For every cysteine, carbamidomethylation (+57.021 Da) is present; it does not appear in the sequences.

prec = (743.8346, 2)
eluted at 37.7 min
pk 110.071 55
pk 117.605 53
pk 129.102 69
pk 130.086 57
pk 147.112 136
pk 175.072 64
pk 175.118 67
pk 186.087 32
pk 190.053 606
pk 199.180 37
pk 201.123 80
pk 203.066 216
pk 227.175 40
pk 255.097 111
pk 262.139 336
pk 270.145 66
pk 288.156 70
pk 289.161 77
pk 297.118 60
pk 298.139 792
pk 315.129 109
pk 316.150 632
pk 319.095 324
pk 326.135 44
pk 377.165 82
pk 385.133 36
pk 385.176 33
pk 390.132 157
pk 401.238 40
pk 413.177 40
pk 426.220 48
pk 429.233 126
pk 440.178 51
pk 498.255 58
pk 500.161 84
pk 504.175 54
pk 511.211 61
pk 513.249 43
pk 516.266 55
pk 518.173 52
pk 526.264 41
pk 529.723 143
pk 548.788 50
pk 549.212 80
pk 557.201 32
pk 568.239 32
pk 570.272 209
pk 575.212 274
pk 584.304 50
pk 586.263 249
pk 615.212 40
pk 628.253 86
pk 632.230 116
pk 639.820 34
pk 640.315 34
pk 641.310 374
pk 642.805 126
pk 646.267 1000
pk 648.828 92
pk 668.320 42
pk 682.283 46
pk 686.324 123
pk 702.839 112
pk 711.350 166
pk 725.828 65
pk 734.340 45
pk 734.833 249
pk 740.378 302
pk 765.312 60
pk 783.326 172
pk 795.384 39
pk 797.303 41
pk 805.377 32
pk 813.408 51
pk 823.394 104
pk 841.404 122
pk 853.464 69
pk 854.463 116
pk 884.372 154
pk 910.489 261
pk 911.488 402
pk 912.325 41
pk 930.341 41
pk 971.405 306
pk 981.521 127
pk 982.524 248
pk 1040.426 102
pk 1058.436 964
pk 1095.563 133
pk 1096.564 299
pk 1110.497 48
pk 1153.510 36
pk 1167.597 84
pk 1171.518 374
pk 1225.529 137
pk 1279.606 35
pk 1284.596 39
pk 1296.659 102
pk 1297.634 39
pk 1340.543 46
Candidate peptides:
  DSLLSSTHPGDDDK - 99%
Mods: none; Formula: C60H95N17O27; Bonds covered: 12 of 13; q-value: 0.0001; Order taken from the database: G10-D11
Peaks accounted for: y6 at 646.267, y10 at 1058.436, b3-H2O at 298.139, b3 at 316.150, y11 at 1171.518, y2 at 262.139, y9 at 971.405, y11++ at 586.263, parent-H2O++ at 734.833, b2 at 203.066, y7 at 783.326, y8 at 884.372, y10++ at 529.723, b12 at 1225.529, y1 at 147.112, b4 at 429.233, y12++ at 642.805, y13++ at 686.324, b8 at 841.404, b8-H2O at 823.394, y10-H2O at 1040.426, y6-H2O at 628.253, int PGDDD at 500.161, y3 at 377.165, y5 at 549.212, int SL at 201.123, a3 at 288.156, y1-H2O at 129.102, a2 at 175.072, y7-H2O at 765.312, b5-H2O at 498.255, y1-NH3 at 130.086, b5 at 516.266, immonium H at 110.071, a8 at 813.408, b11 at 1110.497, a4 at 401.238, int SSTH at 413.177, int LL at 227.175, y12 at 1284.596, int LL-CO at 199.180, int PGDD at 385.133, y11-H2O at 1153.510

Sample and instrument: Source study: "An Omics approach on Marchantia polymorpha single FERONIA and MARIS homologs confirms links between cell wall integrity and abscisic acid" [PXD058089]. The sample was prepared from Marchantia polymorpha. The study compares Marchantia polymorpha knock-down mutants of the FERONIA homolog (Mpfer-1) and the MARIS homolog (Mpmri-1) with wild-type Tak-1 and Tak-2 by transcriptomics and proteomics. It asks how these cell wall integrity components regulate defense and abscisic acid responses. Recorded for this sample: run type: fraction series; material: thallus with rhizoids; pooled conditions: Tak-1, Tak-2, Mpfer-1, Mpmri-1; extract: strong cation exchange fractionation; fraction: SCX fraction 5. Enzymatic digestion was performed using trypsin. Fragment spectra were generated by HCD and measured on Q Exactive Plus.